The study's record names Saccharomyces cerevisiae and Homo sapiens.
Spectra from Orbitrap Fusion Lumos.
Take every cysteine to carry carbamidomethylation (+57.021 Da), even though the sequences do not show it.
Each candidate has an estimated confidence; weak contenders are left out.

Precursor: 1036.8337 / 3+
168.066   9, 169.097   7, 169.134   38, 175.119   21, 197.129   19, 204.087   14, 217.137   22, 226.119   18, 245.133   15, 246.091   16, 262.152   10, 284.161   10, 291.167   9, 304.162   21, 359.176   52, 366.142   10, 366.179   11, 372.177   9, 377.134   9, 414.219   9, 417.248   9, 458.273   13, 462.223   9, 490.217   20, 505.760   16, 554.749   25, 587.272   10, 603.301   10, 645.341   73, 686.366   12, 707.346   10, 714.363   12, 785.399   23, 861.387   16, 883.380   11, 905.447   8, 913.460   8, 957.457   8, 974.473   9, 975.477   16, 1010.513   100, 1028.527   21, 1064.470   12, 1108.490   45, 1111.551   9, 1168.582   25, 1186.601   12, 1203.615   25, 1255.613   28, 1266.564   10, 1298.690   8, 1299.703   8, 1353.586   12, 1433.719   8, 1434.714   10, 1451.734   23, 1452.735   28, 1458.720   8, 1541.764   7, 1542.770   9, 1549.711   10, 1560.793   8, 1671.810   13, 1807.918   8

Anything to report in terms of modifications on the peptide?
Affirmative: phosphorylation on S23.

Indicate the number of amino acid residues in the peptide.
It has 28 residues.

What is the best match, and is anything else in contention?
IMNMIEEIKTPASTPVSGTPQAS[Phospho]PMIER
Confidence: almost certain, 99%

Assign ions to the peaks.
internal-PA 169.097
internal-PV-CO 169.134
y1 175.119
internal-PV 197.129
a2 217.137
internal-PQ 226.119
b2 245.133
internal-MN 246.091
internal-PVS 284.161
y2 304.162
b3 359.176
internal-IEE 372.177
internal-MNM 377.134
y3 417.248
a4 462.223
b4 490.217
y9-H3PO4^2 505.760
y9^2 554.749
b5 603.301
y5 645.341
y6-H3PO4 714.363
y7-H3PO4 785.399
b7 861.387
y7 883.380
y8-H3PO4 913.460
b8 974.473
y9-H3PO4 1010.513
y9 1108.490
y10-H3PO4 1111.551
y11-H3PO4 1168.582
b10 1203.615
y12-H3PO4 1255.613
y11 1266.564
y12 1353.586
y14-H3PO4 1451.734
y14-H3PO4 13C 1452.735
b14-H2O 1541.764
b14-NH3 1542.770
y14 1549.711
y18-H3PO4 1807.918

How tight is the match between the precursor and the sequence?
The error is +1.6 ppm, given a calculated m/z of 1036.8320.

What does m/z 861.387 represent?
That's b7 at m/z 861.387, in other words the first 7 residues (IMNMIEE), charge 1+.

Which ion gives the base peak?
The peak at m/z 1010.513 comes from y9-H3PO4, that is, the last 9 residues (PQASPMIER), charge 1+ after loss of phosphoric acid.

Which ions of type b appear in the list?
b2, b3, b4, b5, b7, b8 and b10.